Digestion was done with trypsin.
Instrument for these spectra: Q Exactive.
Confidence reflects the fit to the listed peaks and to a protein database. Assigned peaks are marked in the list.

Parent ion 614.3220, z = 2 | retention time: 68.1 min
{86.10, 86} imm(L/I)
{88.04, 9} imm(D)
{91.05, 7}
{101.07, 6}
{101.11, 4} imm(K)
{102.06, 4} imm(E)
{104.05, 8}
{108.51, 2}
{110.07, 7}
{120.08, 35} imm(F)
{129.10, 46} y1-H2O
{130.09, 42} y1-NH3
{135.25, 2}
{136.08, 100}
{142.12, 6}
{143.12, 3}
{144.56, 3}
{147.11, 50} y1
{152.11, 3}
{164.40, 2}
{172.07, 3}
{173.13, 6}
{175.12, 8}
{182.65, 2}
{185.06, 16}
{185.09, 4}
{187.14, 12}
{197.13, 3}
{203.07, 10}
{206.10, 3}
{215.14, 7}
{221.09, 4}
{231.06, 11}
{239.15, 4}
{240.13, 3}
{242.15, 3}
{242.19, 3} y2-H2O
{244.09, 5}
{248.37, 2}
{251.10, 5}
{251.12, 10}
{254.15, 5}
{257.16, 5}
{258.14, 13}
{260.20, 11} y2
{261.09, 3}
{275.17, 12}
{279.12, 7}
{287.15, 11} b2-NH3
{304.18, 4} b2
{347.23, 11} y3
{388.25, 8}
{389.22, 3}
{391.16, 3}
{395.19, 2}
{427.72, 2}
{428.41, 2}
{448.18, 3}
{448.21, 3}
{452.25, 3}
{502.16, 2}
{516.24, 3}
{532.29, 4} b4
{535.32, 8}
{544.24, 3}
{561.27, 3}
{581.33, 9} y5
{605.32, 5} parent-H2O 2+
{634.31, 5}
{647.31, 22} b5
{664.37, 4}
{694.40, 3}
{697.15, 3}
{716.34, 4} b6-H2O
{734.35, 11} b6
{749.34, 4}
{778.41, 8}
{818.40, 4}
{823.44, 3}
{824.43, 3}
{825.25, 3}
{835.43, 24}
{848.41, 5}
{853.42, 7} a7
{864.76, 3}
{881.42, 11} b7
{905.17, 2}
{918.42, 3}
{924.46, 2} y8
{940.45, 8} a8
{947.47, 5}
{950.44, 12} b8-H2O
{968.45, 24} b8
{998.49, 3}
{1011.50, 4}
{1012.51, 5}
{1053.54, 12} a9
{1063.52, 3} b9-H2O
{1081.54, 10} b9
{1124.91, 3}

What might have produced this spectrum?
FRVEDSFSLK [confident, 99%]